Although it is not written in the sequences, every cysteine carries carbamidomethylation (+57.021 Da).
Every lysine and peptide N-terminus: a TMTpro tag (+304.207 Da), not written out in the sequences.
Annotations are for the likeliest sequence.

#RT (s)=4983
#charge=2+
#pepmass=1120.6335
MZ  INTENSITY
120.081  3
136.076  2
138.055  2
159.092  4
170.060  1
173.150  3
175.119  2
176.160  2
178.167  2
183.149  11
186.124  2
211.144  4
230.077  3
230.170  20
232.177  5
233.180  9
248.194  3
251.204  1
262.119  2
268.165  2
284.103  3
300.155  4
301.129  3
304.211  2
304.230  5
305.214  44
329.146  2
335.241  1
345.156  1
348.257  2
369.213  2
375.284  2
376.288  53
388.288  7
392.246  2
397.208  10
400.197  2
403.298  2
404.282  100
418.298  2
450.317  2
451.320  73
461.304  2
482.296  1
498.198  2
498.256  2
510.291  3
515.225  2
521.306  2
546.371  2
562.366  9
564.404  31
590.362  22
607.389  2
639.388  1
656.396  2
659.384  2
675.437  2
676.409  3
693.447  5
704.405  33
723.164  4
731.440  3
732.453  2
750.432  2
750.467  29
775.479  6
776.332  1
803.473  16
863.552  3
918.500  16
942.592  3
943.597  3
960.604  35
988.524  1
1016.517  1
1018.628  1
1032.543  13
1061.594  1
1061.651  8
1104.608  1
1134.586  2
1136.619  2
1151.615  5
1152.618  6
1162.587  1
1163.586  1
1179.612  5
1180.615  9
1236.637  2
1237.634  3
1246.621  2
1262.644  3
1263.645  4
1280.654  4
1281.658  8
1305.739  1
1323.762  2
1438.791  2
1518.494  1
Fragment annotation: immonium F = 120.081 | immonium W = 159.092 | int PI-CO = 183.149 | int PI = 211.144 | int DN = 230.077 | int NF = 262.119 | int PIG = 268.165 | int IGE = 300.155 | int WN = 301.129 | intact tag = 305.214 | int NVD = 329.146 | int TPIG = 369.213 | a1 = 376.288 | int PIGE = 397.208 | int WNV = 400.197 | b1 = 404.282 | y1 = 451.320 | int PIGEI = 510.291 | int WNVD = 515.225 | a2 = 562.366 | y2 = 564.404 | b2 = 590.362 | y3-H2O = 675.437 | a3 = 676.409 | y3 = 693.447 | b3 = 704.405 | y4-H2O = 732.453 | y4 = 750.467 | a4 = 775.479 | b4 = 803.473 | y5 = 863.552 | b5 = 918.500 | y6-H2O = 942.592 | y6-H2O isotope = 943.597 | y6 = 960.604 | b6 = 1032.543 | y7 = 1061.651 | a7 = 1151.615 | a7 isotope = 1152.618 | b7-NH3 = 1162.587 | b7-NH3 isotope = 1163.586 | b7 = 1179.612 | b8-H2O = 1262.644 | b8-H2O isotope = 1263.645 | b8 = 1280.654 | y9-NH3 = 1305.739
Hits:
#1 VWNVDNFTPIGEIK (99%)
Theoretical neutral mass: 2239.2498 Da; Matched intensity: 80%; Source protein: Kinesin-like protein KIF21B (Kif21b, F1M5N7); Position in protein: 1568-1581; Neutral mass: 2239.252 Da; Order taken from the database: none

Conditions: The sample under study is from Rattus norvegicus. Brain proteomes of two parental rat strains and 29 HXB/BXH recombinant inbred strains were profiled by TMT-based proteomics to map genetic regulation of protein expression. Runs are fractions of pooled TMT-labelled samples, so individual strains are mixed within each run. Experimental condition: material: whole brain. The sample was digested using trypsin. Instrument and fragmentation method: Orbitrap Fusion, HCD.